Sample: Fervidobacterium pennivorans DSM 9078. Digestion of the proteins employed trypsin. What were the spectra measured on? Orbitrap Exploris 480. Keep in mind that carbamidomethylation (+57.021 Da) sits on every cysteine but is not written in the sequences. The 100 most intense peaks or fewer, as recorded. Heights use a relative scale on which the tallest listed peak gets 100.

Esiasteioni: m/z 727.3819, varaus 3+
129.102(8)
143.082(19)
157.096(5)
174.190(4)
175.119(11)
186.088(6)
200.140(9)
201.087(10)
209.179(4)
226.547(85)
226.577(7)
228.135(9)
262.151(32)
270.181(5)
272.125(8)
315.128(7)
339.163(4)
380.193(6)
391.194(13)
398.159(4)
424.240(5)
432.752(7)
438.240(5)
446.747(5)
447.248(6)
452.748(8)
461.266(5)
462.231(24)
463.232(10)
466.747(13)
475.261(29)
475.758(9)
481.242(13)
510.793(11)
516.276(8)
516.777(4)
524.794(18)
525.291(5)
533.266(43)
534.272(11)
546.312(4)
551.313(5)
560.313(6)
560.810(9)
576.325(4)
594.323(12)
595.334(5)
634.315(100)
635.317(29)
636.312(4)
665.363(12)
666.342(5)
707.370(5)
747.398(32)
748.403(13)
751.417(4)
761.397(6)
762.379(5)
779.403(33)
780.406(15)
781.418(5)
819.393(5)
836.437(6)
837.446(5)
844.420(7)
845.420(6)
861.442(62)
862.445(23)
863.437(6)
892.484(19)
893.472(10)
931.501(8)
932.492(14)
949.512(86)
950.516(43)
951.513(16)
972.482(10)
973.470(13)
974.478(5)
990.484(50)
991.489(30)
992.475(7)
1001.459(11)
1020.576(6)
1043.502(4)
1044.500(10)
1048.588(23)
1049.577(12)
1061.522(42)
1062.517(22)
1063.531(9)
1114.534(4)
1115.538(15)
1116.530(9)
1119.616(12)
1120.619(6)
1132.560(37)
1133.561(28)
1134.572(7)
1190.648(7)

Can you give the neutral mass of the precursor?
2179.124 Da = 3 × (m/z − 1.00728).

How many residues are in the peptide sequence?
21 residues long.

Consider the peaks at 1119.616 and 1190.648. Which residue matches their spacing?
A residue mass of 71.037, that of alanine (A), matches the observed gap of 71.032.

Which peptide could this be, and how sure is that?
#1 LEHTIANLGVAAENLTAAESR (confidence 0.99)

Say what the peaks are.
175.119 -> y1, 262.151 -> y2, 391.194 -> y3, 462.231 -> y4, 533.266 -> y5, 634.315 -> y6, 747.398 -> y7, 861.442 -> y8, 990.484 -> y9, 1061.522 -> y10, 1132.560 -> y11, 380.193 -> b3, 481.242 -> b4, 594.323 -> b5, 665.363 -> b6, 779.403 -> b7, 892.484 -> b8, 446.747 -> b8^2+, 949.512 -> b9, 475.261 -> b9^2+, 1048.588 -> b10, 524.794 -> b10^2+, 1119.616 -> b11, 560.313 -> b11^2+, 1190.648 -> b12, 844.420 -> y8-NH3, 972.482 -> y9-H2O, 1043.502 -> y10-H2O, 1044.500 -> y10-NH3, 1115.538 -> y11-NH3, 636.312 -> y13-NH3^2+, 761.397 -> b7-H2O, 762.379 -> b7-NH3, 438.240 -> b8-NH3^2+, 931.501 -> b9-H2O, 932.492 -> b9-NH3, 466.747 -> b9-NH3^2+, 516.276 -> b10-NH3^2+, 551.313 -> b11-H2O^2+, 129.102 -> GV-CO internal, 143.082 -> AA internal, 157.096 -> GV internal, 186.088 -> AN internal, 200.140 -> NL-CO internal, 201.087 -> AE internal, 228.135 -> NL internal, 270.181 -> LGV internal, 272.125 -> AAE internal, 315.128 -> AEN internal, 463.232 -> y4 iso1, 475.758 -> b9^2+ iso1, 516.777 -> b10-NH3^2+ iso1, 525.291 -> b10^2+ iso1, 534.272 -> y5 iso1, 635.317 -> y6 iso1, 748.403 -> y7 iso1, 780.406 -> b7 iso1, 845.420 -> y8-NH3 iso1, 862.445 -> y8 iso1, 950.516 -> b9 iso1, 951.513 -> b9 iso2, 991.489 -> y9 iso1, 1062.517 -> y10 iso1, 1120.619 -> b11 iso1, 1133.561 -> y11 iso1, 1134.572 -> y11 iso2

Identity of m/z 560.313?
That's b11^2+ at m/z 560.313, in other words the first 11 residues (LEHTIANLGVA), charge 2+.

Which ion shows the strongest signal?
You are looking at y6 at m/z 634.315, which corresponds to the last 6 residues (TAAESR), charge 1+.

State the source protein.
Flagellin (Ferpe_1852, H9UEF9), residues 327 to 347 (not unique: other genes encoding it, 1).